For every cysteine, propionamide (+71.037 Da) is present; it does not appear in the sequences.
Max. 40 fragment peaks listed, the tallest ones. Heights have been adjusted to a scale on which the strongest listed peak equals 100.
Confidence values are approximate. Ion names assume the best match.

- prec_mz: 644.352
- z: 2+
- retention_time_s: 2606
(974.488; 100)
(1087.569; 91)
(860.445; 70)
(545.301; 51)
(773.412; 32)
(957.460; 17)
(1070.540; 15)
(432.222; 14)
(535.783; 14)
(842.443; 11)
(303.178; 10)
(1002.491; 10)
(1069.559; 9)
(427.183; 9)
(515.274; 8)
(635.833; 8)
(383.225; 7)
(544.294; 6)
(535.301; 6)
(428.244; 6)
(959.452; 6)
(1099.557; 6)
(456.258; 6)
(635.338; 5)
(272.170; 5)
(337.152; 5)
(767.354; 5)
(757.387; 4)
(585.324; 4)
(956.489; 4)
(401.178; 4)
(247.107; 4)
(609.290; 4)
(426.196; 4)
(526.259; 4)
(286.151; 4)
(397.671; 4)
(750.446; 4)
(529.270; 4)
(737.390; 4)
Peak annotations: 303.178 -> y2 | 432.222 -> y3 | 545.301 -> y4 | 773.412 -> y6 | 860.445 -> y7 | 974.488 -> y8 | 1087.569 -> y9 | 544.294 -> y9++ | 428.244 -> b4 | 515.274 -> b5 | 286.151 -> y2-NH3 | 842.443 -> y7-H2O | 956.489 -> y8-H2O | 957.460 -> y8-NH3 | 1069.559 -> y9-H2O | 1070.540 -> y9-NH3 | 535.783 -> y9-NH3++ | 635.338 -> precursor-H2O++ | 635.833 -> precursor-NH3++
Peptide call: TVLNSEVLEQR (confident, 99%)
Bond coverage: 7 of 10
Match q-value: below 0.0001
Protein: Shootin-1 (SHTN1, A0MZ66)
Residues: 187-197
Protein's organism: Homo sapiens
Measured neutral mass: 1286.689 Da
Residues whose order the peaks leave open: T1-V2, E6-V7, Q10-R11

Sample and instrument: The sample analysed here came from Homo sapiens. Sample details: material: cerebral cortex; clinical group: chronic traumatic encephalopathy; extract: sarkosyl-insoluble fraction. The proteins were cleaved with trypsin. The mass spectrometer used for acquisition was timsTOF Pro.